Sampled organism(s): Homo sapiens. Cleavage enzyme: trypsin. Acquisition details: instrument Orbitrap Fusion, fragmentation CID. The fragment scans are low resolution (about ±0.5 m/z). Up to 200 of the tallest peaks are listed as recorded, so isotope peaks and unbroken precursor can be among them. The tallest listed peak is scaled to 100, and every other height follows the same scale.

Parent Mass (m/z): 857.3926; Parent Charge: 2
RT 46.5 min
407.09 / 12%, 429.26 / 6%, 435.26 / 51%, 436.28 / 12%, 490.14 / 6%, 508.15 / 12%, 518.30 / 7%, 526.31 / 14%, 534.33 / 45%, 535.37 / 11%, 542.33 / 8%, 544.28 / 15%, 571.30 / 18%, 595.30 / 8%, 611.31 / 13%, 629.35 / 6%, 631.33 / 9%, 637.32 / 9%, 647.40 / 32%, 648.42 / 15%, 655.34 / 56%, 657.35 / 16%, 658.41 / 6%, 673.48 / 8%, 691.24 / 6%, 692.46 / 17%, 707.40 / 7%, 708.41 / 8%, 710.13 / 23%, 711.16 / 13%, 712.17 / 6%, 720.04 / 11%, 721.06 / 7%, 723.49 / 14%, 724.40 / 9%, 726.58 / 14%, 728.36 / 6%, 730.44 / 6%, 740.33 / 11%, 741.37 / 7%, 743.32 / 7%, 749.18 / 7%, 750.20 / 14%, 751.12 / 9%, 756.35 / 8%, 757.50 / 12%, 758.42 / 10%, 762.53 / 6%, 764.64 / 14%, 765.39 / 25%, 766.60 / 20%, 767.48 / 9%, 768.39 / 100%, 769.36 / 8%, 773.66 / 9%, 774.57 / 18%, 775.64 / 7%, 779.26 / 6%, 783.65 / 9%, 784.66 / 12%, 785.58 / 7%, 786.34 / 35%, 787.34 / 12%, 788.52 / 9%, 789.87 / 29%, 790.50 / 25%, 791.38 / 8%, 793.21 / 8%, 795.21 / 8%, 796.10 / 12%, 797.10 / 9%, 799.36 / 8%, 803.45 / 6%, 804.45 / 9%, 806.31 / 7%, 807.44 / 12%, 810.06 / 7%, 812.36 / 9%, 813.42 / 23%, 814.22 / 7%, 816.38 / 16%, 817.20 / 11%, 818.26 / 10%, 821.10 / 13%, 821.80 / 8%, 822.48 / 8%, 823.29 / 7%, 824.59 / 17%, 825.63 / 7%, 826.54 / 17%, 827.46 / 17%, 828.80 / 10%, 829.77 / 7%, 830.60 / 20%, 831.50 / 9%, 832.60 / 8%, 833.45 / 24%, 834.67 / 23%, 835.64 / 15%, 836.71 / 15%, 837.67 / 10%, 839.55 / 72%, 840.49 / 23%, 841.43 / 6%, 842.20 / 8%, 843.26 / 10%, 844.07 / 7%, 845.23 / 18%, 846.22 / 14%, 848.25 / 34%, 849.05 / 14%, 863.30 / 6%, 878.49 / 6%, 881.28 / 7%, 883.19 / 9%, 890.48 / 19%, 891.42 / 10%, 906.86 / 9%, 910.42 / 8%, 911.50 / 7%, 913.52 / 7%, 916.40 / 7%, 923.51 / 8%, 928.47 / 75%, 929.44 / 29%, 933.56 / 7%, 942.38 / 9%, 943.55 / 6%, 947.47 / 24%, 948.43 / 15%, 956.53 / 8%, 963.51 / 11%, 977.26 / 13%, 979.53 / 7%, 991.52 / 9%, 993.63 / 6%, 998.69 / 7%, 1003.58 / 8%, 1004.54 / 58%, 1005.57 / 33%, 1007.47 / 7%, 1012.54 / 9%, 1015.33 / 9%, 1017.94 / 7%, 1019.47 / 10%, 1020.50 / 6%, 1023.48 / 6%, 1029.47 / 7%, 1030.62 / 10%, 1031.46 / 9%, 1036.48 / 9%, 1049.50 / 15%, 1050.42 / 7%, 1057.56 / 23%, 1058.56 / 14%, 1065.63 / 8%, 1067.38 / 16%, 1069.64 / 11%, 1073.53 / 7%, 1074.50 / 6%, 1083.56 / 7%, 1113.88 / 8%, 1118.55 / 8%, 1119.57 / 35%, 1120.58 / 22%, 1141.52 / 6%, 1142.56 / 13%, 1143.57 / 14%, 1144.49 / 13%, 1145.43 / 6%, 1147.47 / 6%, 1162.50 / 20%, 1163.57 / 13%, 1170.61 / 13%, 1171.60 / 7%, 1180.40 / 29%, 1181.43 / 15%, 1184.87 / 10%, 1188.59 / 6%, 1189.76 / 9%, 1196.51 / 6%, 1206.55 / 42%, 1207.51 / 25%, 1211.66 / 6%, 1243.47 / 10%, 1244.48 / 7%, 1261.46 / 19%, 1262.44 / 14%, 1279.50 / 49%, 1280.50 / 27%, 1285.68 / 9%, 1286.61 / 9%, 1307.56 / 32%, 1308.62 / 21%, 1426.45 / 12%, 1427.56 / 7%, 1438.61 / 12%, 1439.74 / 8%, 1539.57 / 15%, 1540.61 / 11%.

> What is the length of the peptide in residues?
Length: 15 residues.

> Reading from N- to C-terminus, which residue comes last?
Arginine (R)

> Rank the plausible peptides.
C[Carbamidomethyl]DMTSDGGGWIVFLR
Match probability: 0.99

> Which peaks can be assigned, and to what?
435.26 y3
534.33 y4
647.40 y5
833.45 y6
890.48 y7
947.47 y8
1004.54 y9
1119.57 y10
1206.55 y11
1307.56 y12
1438.61 y13
407.09 b3
508.15 b4
710.13 b6
881.28 b9
1067.38 b10
1180.40 b11
1279.50 b12
1426.45 b13
1539.57 b14
629.35 y5-H2O
1188.59 y11-H2O
490.14 b4-H2O
749.18 b7-H2O
806.31 b8-H2O
863.30 b9-H2O
1261.46 b12-H2O
848.25 precursor-H2O++
436.28 y3 M+1
535.37 y4 M+1
648.42 y5 M+1
711.16 b6 M+1
891.42 y7 M+1
948.43 y8 M+1
1005.57 y9 M+1
1120.58 y10 M+1
1181.43 b11 M+1
1207.51 y11 M+1
1262.44 b12-H2O M+1
1280.50 b12 M+1
1308.62 y12 M+1
1427.56 b13 M+1
1439.74 y13 M+1
1540.61 b14 M+1

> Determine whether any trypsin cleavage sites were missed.
None present.

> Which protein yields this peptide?
Tenascin (TNC, P24821), residues 2014 to 2028.

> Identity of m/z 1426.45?
You are looking at b13 at m/z 1426.45, which corresponds to the first 13 residues (CDMTSDGGGWIVF), charge 1+.

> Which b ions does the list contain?
b3, b4, b6, b9, b10, b11, b12, b13 and b14.